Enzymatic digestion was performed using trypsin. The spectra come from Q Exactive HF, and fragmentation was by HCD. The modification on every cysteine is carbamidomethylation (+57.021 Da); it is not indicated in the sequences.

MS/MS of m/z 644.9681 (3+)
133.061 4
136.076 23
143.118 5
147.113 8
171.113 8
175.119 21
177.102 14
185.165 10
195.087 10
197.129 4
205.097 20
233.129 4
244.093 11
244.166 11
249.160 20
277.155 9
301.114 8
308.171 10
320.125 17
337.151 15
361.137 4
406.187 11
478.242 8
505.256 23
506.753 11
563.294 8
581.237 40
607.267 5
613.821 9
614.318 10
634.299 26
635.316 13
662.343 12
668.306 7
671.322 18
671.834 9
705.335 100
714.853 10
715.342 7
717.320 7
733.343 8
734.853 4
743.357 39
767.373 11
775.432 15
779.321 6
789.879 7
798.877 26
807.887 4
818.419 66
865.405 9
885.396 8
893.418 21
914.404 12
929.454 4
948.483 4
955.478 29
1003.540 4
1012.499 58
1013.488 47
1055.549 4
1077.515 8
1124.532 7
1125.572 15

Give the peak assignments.
143.118  int(LG-CO)
171.113  int(LG)
175.119  y1+
177.102  a2+
195.087  int(GH)
205.097  b2+
244.093  int(DQ)
301.114  int(GDQ)
308.171  int(LGH)
320.125  b3+
361.137  int(GSDT)
406.187  y3+
478.242  y8++
505.256  y4+
506.753  y9++
563.294  y10++
613.821  y11++
614.318  y11++ 13C
634.299  y5+
705.335  y6+
714.853  y13++
734.853  y14-NH3++
743.357  y14++
798.877  y15-NH3++
818.419  y7+
893.418  y17++
955.478  y8+
1012.499  y9+

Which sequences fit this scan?
FGDQGSDTLGHIAEVCAR - 0.99

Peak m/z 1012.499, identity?
mz=1012.499; ion=y9+; description=the last 9 residues (GHIAEVCAR), charge 1+

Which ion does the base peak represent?
The signal at m/z 705.335 is annotated y6+: the last 6 residues (AEVCAR), charge 1+.

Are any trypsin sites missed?
Zero missed sites.